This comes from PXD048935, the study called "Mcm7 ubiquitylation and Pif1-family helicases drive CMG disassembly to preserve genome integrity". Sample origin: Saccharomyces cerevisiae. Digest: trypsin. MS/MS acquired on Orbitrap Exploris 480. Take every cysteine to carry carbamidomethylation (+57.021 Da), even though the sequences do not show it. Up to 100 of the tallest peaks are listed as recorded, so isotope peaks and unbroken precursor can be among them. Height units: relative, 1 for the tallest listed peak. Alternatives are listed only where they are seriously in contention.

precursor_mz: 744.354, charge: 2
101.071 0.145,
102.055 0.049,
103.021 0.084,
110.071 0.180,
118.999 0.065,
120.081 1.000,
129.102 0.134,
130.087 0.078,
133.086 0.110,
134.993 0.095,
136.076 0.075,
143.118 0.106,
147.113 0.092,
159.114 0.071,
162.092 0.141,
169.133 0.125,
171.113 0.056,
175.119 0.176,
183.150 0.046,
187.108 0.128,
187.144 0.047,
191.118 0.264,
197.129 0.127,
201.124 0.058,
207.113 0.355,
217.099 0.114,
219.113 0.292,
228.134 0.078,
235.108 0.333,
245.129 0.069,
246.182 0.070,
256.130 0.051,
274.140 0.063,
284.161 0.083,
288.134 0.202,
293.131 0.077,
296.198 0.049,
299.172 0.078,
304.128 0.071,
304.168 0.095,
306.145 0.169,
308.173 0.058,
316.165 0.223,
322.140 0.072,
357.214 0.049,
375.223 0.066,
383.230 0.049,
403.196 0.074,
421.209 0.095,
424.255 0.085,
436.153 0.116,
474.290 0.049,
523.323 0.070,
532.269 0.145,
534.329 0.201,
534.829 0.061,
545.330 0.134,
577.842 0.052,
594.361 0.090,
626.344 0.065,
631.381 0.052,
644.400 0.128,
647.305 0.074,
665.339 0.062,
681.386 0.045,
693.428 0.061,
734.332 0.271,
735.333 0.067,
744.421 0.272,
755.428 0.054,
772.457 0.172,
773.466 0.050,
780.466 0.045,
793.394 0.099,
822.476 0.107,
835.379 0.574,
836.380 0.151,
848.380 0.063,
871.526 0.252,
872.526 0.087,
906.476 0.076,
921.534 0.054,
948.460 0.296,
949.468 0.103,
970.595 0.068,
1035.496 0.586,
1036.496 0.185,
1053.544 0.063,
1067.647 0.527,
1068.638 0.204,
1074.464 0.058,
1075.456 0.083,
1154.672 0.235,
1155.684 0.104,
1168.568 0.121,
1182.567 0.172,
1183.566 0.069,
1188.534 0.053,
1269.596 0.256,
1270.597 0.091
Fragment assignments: 175.119 -> y1 | 532.269 -> y4 | 647.305 -> y5 | 734.332 -> y6 | 835.379 -> y7 | 948.460 -> y8 | 1035.496 -> y9 | 1182.567 -> y10 | 1269.596 -> y11 | 219.113 -> b2 | 306.145 -> b3 | 288.134 -> b3-H2O | 191.118 -> a2 | 304.128 -> int. SFS-H2O | 322.140 -> int. SFS | 102.055 -> Imm-E | 120.081 -> Imm-F | 735.333 -> y6 iso1 | 836.380 -> y7 iso1 | 949.468 -> y8 iso1 | 1036.496 -> y9 iso1 | 1183.566 -> y10 iso1 | 1270.597 -> y11 iso1
Top hit: FASFSLTSDVEER
How sure: very high
Molecular formula: C65H98N16O24 | Share of listed intensity explained: 39% | Stretches of unproven order: F1-A2, V10-E12